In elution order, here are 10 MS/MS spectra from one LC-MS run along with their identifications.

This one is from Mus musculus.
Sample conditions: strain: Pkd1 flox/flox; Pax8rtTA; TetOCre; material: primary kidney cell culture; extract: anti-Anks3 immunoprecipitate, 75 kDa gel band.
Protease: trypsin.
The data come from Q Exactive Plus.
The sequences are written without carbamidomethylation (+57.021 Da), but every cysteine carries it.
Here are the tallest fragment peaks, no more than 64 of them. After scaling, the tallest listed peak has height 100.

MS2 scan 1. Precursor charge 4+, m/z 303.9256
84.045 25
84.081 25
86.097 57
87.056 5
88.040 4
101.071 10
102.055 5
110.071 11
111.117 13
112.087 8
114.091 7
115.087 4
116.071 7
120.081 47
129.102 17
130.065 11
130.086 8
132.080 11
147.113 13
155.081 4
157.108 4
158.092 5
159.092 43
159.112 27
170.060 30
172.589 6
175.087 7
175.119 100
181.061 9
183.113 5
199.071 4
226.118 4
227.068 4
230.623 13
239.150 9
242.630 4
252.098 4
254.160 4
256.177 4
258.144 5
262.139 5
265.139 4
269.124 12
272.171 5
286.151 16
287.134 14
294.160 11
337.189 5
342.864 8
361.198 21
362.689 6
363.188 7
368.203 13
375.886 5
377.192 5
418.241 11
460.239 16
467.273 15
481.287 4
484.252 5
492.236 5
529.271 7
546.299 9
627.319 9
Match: SVRPNLQDKR (99%)
Modifications: none | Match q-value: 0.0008 | Order taken from the database: R3-L6, D8-K9
Assignments: 84.045 imm. Q-NH3, 84.081 imm. K-NH3, 86.097 imm. L/I, 87.056 imm. N, 88.040 imm. D, 101.071 imm. Q, 112.087 imm. R-NH3, 157.108 y_1-H2O, 158.092 y_1-NH3, 159.112 a_2, 175.119 y_1, 265.139 y_4-NH3++, 342.864 y_8+++, 368.203 RPN internal, 375.886 y_9+++, 418.241 y_3, 467.273 VRPN internal, 481.287 RPNL internal, 529.271 y_4-NH3, 546.299 y_4

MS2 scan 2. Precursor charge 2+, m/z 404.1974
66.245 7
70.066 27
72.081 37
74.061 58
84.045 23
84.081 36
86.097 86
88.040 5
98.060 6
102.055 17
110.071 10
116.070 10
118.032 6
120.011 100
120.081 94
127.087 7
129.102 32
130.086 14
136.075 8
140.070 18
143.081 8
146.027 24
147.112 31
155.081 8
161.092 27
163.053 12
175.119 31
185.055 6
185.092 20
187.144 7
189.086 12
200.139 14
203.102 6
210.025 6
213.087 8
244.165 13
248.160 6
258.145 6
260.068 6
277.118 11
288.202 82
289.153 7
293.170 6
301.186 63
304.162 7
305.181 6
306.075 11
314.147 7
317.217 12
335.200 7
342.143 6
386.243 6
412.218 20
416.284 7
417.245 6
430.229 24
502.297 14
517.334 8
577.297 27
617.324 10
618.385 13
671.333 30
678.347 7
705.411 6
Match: ETFEGPK (99%)
Modifications: none | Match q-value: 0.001 | Order taken from the database: none
Assignments: 70.066 imm. P, 74.061 imm. T, 84.045 imm. E-H2O, 84.081 imm. K-NH3, 102.055 a_1, 120.081 imm. F, 129.102 y_1-H2O, 130.086 y_1-NH3, 147.112 y_1, 203.102 a_2, 213.087 b_2-H2O, 244.165 y_2, 289.153 y_5++, 301.186 y_3, 412.218 y_4-H2O, 430.229 y_4, 577.297 y_5, 678.347 y_6

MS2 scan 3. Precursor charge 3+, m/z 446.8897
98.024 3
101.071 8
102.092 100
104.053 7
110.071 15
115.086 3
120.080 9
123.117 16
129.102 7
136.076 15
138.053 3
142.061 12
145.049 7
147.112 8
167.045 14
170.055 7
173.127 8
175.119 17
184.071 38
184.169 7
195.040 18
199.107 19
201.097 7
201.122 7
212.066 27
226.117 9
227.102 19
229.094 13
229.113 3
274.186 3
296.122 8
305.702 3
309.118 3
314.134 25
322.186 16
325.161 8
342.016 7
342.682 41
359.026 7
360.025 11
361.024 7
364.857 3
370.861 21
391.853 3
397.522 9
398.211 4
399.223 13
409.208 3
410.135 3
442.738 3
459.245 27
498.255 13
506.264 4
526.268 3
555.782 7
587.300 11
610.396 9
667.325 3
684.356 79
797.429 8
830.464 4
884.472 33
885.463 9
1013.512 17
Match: NNPESLPQHFR (99%)
Modifications: none | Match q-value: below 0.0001 | Order taken from the database: none
Assignments: 101.071 imm. Q, 110.071 imm. H, 120.080 imm. F, 173.127 SL-CO internal, 175.119 y_1, 199.107 PE-CO internal, 201.097 a_2, 201.122 SL internal, 212.066 b_2-NH3, 226.117 PQ internal, 227.102 PE internal, 229.094 b_2, 296.122 PES-H2O internal, 309.118 b_3-NH3, 314.134 PES internal, 322.186 y_2, 342.682 y_5++, 370.861 y_9+++, 399.223 y_6++, 442.738 y_7++, 459.245 y_3, 498.255 y_8-H2O++, 555.782 y_9++, 587.300 y_4, 667.325 y_5-NH3, 684.356 y_5, 884.472 y_7, 1013.512 y_8

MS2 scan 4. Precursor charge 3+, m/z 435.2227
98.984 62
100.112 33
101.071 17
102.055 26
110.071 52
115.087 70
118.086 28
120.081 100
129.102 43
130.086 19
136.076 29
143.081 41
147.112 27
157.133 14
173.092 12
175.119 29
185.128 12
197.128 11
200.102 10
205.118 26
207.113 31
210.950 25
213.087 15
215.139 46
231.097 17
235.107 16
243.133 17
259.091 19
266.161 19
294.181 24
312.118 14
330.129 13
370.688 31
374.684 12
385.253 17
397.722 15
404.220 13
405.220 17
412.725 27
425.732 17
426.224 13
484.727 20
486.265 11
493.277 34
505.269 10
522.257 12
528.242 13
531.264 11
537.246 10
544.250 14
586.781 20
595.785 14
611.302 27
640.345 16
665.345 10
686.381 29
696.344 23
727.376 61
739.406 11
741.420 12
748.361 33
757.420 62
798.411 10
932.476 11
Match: LEEALHKYDSV (99%)
Modifications: none | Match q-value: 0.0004 | Order taken from the database: A4-L5, K7-D9
Assignments: 102.055 imm. E, 110.071 imm. H, 118.086 y_1, 136.076 imm. Y, 205.118 y_2, 215.139 a_2, 243.133 b_2, 312.118 EEA-H2O internal, 330.129 EEA internal, 374.684 y_6++, 522.257 y_9-H2O++, 531.264 y_9++, 544.250 HKYD internal, 586.781 y_10-H2O++, 595.785 y_10++, 611.302 y_5, 748.361 y_6, 932.476 y_8

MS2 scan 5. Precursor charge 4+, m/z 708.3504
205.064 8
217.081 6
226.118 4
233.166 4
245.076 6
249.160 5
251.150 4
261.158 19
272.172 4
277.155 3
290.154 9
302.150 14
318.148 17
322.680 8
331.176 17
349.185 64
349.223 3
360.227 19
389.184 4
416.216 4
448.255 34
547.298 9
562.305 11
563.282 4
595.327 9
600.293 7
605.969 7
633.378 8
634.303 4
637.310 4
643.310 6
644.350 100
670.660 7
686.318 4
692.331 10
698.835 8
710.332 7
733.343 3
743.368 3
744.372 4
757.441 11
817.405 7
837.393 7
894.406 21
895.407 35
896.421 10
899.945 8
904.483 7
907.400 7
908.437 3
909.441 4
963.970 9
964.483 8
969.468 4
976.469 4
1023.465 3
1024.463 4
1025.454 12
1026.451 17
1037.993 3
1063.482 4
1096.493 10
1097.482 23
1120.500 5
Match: DEVDRKPEYPKPDTQQM(+15.99)IPFQPR (90%)
Modifications: oxidation on M17 | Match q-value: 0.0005 | Order taken from the database: D1-E2, V3-K6, P7-E8, Y9-Q15, F20-Q21, P22-R23
Assignments: 217.081 a_2, 245.076 b_2, 272.172 y_2, 322.680 y_5++, 389.184 QM(+15.99)I internal, 547.298 y_4, 600.293 b_15+++, 644.350 y_5, 743.368 b_6, 757.441 y_6, 899.945 b_15++, 904.483 y_7, 963.970 b_16++, 969.468 b_8

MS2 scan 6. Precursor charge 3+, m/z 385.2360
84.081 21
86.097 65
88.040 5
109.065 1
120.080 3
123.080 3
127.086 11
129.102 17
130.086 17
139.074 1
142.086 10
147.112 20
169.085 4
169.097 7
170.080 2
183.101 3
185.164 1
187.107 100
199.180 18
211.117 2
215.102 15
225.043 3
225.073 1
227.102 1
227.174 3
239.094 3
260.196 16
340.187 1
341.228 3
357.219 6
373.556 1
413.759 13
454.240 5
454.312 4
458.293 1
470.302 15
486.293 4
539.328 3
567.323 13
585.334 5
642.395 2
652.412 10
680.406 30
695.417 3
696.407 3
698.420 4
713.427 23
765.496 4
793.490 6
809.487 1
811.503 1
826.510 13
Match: DVLLARPELK (99%)
Modifications: none | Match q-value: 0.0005 | Order taken from the database: D1-V2, P7-E8
Assignments: 84.081 imm. K-NH3, 86.097 imm. L/I, 88.040 a_1, 129.102 y_1-H2O, 130.086 y_1-NH3, 147.112 y_1, 187.107 a_2, 199.180 LL-CO internal, 215.102 b_2, 227.102 PE internal, 227.174 LL internal, 260.196 y_2, 340.187 PEL internal, 341.228 LAR internal, 357.219 y_6++, 413.759 y_7++, 454.240 ARPE internal, 454.312 LLAR internal, 470.302 y_8++, 486.293 y_4, 642.395 y_5, 695.417 y_6-H2O, 696.407 y_6-NH3, 713.427 y_6, 809.487 y_7-NH3, 826.510 y_7

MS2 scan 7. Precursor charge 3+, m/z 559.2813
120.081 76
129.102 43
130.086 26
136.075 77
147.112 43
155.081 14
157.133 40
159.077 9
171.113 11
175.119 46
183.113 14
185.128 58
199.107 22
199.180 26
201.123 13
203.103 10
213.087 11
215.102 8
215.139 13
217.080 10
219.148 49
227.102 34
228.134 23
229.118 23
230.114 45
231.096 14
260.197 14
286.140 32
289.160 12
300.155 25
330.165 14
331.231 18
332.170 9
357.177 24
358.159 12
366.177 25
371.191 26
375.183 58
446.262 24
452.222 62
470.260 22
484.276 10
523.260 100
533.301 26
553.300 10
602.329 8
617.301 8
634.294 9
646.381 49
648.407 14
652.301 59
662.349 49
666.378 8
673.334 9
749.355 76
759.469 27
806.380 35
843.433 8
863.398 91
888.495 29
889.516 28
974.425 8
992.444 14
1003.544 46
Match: LAVDALTEGGPEAYNR (99%)
Modifications: none | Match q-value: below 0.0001 | Order taken from the database: L1-A2, V3-A5, L6-T7
Assignments: 136.075 imm. Y, 155.081 GP internal, 157.133 a_2, 171.113 AV internal, 175.119 y_1, 185.128 b_2, 199.107 PE-CO internal, 203.103 TE-CO internal, 213.087 TE-H2O internal, 215.102 VD internal, 215.139 LT internal, 227.102 PE internal, 231.096 TE internal, 286.140 AVD internal, 289.160 y_2, 300.155 DAL internal, 357.177 AVDA internal, 366.177 y_6-H2O++, 375.183 y_6++, 452.222 y_3, 470.260 b_5, 523.260 y_4, 634.294 y_5-H2O, 652.301 y_5, 666.378 b_7-H2O, 749.355 y_6, 806.380 y_7, 863.398 y_8, 974.425 y_9-H2O, 992.444 y_9

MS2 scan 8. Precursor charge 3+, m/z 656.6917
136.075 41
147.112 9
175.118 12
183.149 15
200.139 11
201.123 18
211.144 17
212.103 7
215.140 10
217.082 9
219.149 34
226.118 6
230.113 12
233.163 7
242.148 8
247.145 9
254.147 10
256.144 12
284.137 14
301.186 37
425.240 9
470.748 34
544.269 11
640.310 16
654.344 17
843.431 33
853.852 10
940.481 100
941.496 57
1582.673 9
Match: VFKPLVDTQPWLQDGPK (90%)
Modifications: none | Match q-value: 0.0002 | Order taken from the database: V1-F2, K3-Q9, W11-L12, Q13-D14, G15-P16
Assignments: 147.112 y_1, 183.149 PL-CO internal, 211.144 PL internal, 212.103 TQ-H2O internal, 217.082 DT internal, 219.149 a_2, 226.118 QP internal, 230.113 TQ internal, 242.148 LQ internal, 247.145 b_2, 256.144 PW-CO internal, 284.137 PW internal, 301.186 y_3, 425.240 PLVD internal, 470.748 y_8++, 544.269 y_5, 640.310 PWLQD internal, 654.344 PLVDTQ internal, 843.431 y_7, 940.481 y_8

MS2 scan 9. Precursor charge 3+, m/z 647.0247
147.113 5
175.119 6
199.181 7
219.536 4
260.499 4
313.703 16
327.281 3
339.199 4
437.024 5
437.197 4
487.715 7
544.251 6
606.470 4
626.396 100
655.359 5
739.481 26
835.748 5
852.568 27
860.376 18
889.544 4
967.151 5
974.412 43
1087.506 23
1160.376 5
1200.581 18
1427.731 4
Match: DSTSRPTDNILIPQLIR (90%)
Modifications: none | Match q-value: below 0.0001 | Order taken from the database: D1-D8, P13-I16
Assignments: 175.119 y_1, 313.703 y_5++, 339.199 IPQ internal, 487.715 b_9++, 544.251 b_10++, 626.396 y_5, 739.481 y_6, 852.568 y_7, 860.376 b_8, 974.412 b_9, 1087.506 b_10, 1200.581 b_11

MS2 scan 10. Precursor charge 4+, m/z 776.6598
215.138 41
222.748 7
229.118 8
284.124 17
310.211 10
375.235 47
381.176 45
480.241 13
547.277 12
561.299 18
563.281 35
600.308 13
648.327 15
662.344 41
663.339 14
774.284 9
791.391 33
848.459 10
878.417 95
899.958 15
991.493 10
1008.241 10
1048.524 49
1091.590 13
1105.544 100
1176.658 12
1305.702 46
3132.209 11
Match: ITLSDKPPPQVEPPGEVTLGGLSETADSLR (90%)
Modifications: none | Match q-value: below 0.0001 | Order taken from the database: I1-T2, L3-V11, P13-L19, A26-D27, S28-R30
Assignments: 215.138 b_2, 229.118 VE internal, 284.124 PGE internal, 310.211 b_3-H2O, 375.235 y_3, 381.176 EPPG internal, 480.241 PPGEV internal, 561.299 y_5, 662.344 y_6, 791.391 y_7, 878.417 y_8, 899.958 y_18++, 991.493 y_9, 1048.524 y_10, 1105.544 y_11, 1176.658 b_11, 1305.702 b_12